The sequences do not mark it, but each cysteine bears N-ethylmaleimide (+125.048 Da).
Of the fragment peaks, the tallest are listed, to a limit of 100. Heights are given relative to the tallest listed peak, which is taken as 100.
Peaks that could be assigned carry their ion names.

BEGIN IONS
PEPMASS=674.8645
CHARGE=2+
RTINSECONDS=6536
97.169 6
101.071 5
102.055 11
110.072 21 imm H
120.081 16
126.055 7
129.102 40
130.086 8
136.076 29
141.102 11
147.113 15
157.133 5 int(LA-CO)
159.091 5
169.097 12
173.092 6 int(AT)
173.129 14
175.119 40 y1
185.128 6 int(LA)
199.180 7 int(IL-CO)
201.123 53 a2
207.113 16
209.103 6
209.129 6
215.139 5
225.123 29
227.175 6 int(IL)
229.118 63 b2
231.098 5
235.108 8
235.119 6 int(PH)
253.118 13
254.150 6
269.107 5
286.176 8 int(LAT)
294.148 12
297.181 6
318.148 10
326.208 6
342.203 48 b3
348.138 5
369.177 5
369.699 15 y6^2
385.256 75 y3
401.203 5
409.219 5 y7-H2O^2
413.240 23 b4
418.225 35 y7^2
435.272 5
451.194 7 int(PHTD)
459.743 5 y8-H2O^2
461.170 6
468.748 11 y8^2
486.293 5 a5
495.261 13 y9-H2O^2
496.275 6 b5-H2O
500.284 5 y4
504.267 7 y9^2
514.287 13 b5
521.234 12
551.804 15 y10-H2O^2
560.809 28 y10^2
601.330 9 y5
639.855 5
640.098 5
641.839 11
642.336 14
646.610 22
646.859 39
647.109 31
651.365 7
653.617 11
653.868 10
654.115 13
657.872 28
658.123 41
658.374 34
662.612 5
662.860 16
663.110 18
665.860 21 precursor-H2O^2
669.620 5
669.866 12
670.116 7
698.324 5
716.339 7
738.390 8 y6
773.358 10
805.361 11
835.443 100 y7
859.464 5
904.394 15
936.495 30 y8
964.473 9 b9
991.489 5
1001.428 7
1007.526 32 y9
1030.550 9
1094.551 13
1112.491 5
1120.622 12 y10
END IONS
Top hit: DILATPHTDPLR [0.99]
Chemical formula: C59H97N17O19; Calculated mass: 1347.7147 Da; Bond coverage: 9 of 11; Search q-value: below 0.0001; Protein: Ubiquitin-protein ligase E3C (Dmel\CG3356, Q9W196); Position in protein: 264-275; Taxon: Drosophila melanogaster; Precursor neutral mass: 1347.714 Da; Order taken from the database: D1-I2, P10-L11

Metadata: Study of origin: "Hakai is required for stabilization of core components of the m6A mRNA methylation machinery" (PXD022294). The sample material stems from Drosophila melanogaster. Sample details: strain: S2R+; material: cells; genotype: control knockdown (lacZ dsRNA). Cleaved with trypsin. MS2 spectra: HCD, acquired on Q Exactive Plus.